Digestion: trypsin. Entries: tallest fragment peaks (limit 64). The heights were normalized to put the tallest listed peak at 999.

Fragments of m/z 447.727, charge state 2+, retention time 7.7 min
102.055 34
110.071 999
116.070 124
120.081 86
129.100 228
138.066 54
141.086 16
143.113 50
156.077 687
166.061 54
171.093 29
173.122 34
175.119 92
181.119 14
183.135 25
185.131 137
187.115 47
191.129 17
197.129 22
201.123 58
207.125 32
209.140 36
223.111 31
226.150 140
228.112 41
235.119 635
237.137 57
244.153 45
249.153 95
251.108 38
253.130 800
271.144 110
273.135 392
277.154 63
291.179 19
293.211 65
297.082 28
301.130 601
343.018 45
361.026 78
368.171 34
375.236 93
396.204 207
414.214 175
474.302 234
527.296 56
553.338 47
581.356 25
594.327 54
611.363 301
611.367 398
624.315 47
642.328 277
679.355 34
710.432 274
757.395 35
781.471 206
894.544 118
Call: HYIIDPH (0.95); HYILDPH (0.05)
Calculated monoisotopic mass: 893.4396 Da
Share of listed intensity explained: 58%
Bonds covered: 6 of 6
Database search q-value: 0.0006
Cleavage: one end was not made by the enzyme
Residues the ladder does not order: none
Labelled peaks for the first candidate:
m/z 110.071: immonium H
m/z 253.130: y2
m/z 156.077: y1
m/z 235.119: y2-H2O
m/z 301.130: b2
m/z 273.135: a2
m/z 642.328: b5
m/z 396.204: b3-H2O
m/z 414.214: b3
m/z 277.154: int(YI)
m/z 527.296: b4
m/z 138.066: y1-H2O
m/z 594.327: y5
m/z 624.315: b5-H2O
m/z 757.395: y6